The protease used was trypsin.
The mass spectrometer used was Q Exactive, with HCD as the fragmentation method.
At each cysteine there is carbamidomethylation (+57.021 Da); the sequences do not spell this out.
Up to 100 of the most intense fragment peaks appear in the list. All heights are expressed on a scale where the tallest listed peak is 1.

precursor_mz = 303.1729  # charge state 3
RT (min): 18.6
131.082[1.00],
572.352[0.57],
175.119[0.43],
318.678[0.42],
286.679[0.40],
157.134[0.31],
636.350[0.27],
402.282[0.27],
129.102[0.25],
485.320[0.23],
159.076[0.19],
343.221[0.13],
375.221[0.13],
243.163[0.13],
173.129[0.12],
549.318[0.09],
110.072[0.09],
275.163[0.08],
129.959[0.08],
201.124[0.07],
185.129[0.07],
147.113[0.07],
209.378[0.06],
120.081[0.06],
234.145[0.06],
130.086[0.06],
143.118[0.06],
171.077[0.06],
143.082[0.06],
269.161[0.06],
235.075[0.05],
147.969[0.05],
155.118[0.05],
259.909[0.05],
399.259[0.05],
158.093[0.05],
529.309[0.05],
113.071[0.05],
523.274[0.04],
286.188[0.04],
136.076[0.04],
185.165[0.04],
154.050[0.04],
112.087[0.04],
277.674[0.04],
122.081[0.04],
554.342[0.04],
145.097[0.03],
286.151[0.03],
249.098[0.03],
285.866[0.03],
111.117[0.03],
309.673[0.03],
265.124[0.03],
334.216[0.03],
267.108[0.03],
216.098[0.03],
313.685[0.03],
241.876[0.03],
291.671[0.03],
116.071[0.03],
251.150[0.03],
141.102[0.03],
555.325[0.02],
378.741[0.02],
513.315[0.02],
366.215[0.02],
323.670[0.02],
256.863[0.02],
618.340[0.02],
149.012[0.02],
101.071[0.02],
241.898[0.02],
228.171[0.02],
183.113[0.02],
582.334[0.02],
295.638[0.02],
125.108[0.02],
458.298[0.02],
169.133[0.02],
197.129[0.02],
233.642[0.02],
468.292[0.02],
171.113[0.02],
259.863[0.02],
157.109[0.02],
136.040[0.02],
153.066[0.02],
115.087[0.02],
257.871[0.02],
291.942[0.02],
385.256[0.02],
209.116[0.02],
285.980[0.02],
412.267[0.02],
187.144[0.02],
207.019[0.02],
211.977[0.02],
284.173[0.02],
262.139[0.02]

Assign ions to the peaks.
175.12 -> y1 +R, 402.28 -> y3 +VK, 549.32 -> y4 +M[+15.9949], 275.16 -> y4++, 636.35 -> y5 +S, 318.68 -> y5++, 375.22 -> y6++ +L, 159.08 -> b2 +SA, 157.11 -> y1-H2O, 158.09 -> y1-NH3, 286.19 -> y2-NH3, 385.26 -> y3-NH3, 485.32 -> y4-CH4SO, 243.16 -> y4-CH4SO++, 572.35 -> y5-CH4SO, 618.34 -> y5-H2O, 286.68 -> y5-CH4SO++, 309.67 -> y5-H2O++, 343.22 -> y6-CH4SO++, 366.22 -> y6-H2O++, 131.08 -> a2, 112.09 -> R-NH3 immonium

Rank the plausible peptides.
SALSM[+15.9949]VKR
Confidence: firm

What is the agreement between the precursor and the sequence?
Theoretical m/z = 303.1725, thus error = +1.3 ppm.